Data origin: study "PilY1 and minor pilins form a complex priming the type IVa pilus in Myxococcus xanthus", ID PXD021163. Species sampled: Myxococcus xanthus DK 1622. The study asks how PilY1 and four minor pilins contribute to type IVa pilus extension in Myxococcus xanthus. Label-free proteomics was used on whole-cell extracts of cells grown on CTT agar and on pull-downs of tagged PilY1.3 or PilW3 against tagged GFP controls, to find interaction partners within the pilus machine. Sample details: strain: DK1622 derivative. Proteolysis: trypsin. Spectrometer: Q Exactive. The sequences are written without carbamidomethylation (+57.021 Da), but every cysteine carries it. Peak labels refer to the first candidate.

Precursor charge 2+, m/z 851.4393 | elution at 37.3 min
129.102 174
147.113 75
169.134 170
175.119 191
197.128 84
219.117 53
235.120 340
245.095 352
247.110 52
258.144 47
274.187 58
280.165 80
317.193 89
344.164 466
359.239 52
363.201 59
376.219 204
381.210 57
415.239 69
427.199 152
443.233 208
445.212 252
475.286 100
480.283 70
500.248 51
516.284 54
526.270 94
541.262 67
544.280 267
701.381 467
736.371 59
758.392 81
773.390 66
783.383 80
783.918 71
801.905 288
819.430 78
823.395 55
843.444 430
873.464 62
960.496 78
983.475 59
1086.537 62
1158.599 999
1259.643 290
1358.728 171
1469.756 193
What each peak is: 147.113 is y1; 376.219 is y3; 475.286 is y4; 701.381 is y6; 873.464 is y8; 960.496 is y9; 1158.599 is y11; 1259.643 is y12; 801.905 is y15++; 197.128 is b2; 344.164 is b3; 443.233 is b4; 544.280 is b5; 129.102 is y1-H2O; 258.144 is y2-NH3; 280.165 is b3-CH4SO; 480.283 is b5-CH4SO; 526.270 is b5-H2O; 169.134 is a2; 415.239 is a4; 516.284 is a5; 219.117 is internal M[Oxidation]V-CO; 245.095 is internal PM[Oxidation]; 247.110 is internal M[Oxidation]V; 445.212 is internal PM[Oxidation]VT
Candidate: VPM[Oxidation]VTPTSTAPEVTQK
Certainty: 0.99
Formula: C73H124N18O26S
Precursor mass error: -0.8 ppm
Matched intensity: 67%
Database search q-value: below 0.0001
Species: Myxococcus xanthus
Precursor neutral mass: 1700.864 Da
Order not shown by the fragments: P6-T7, T9-A10, P11-E12, T14-Q15